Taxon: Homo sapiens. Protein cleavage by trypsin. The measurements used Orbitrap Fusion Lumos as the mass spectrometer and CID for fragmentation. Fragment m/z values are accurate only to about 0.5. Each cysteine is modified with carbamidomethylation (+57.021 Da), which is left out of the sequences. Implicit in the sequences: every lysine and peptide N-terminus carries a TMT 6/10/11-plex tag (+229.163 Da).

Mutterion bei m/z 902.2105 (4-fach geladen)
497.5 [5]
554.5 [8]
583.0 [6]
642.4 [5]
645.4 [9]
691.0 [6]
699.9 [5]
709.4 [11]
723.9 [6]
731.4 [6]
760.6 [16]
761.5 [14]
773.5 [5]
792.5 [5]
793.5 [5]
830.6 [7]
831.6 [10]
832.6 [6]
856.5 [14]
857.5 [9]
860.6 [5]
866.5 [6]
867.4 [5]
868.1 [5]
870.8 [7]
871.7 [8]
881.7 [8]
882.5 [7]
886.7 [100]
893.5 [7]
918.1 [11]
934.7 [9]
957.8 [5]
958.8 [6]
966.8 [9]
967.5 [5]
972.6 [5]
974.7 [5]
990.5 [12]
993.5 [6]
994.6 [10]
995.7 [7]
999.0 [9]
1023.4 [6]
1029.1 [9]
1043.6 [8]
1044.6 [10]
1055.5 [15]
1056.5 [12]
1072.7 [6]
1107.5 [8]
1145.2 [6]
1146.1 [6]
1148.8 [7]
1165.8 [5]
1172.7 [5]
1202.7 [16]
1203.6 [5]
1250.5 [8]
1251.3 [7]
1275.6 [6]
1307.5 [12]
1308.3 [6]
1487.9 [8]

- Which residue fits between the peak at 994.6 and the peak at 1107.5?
  Here the gap is 112.9, a match for leucine or isoleucine (L/I) with its residue mass of 113.1.

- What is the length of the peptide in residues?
  Its length is 29 residues.

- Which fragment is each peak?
  709.4  y4
856.5  y5 +F
993.5  y6 +H
830.6  y12^2
934.7  y14^2 +AH
999.0  y15^2 +Q
1055.5  y16^2 +I
792.5  b6
994.6  b8 +SD
1107.5  b9 +I
1145.2  b20^2
1307.5  b23^2 +NPL
966.8  b25^3 +HF
857.5  y5 iso1
995.7  b8 iso1

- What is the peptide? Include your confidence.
  * GVM[Oxidation]TTGSDIGFSVIQAHDVQNPLHFGEM[Oxidation]K - 99%

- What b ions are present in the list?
  b6, b8, b9, b20, b23 and b25.